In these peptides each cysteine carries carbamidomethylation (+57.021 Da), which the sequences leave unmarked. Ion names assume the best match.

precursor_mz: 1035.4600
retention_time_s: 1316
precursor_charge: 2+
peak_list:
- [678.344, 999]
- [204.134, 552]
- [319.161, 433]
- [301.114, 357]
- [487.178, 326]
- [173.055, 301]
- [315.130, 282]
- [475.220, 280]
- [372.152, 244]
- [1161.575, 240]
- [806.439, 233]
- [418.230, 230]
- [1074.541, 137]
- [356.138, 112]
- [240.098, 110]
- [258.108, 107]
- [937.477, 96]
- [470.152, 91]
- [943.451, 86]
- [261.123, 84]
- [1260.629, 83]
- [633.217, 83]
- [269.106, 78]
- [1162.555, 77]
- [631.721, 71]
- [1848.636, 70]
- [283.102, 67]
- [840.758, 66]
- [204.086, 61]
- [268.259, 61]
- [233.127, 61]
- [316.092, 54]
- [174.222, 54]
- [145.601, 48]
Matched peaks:
173.055,b1
204.134,y2
233.127,internal PY-CO
261.123,internal PY
269.106,internal HM
283.102,b2-H2O
301.114,b2
315.130,internal QAD
319.161,y3
356.138,internal SHM
372.152,b3
418.230,y4
470.152,b4-NH3
475.220,internal PYVD
487.178,b4
633.217,b5-NH3
678.344,y6
806.439,y7
937.477,y8
1074.541,y9
1161.575,y10
1260.629,y11
Top candidate: [Carbamyl]-EQADYCVSHMKPYVDGK, almost certain, 99%
Modified residues: carbamylation on the N-terminus | Precursor error: +3.5 ppm | Explained intensity: 86% | Protein match: Spectrin alpha chain, non-erythrocytic 1 (SPTAN1, Q13813) | Organism: Homo sapiens | Order not fixed by the main ion series: Y5-C6, P12-Y13, G16-K17

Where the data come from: Sample species: Homo sapiens. Sample conditions: material: lung tissue; clinical group: adjacent non-tumor lung; method: label-free LC-MS/MS, Q Exactive, basic reversed-phase fractionation; fraction: bRPLC fraction 09. Proteins were proteolysed with trypsin. Precursors were fragmented using HCD.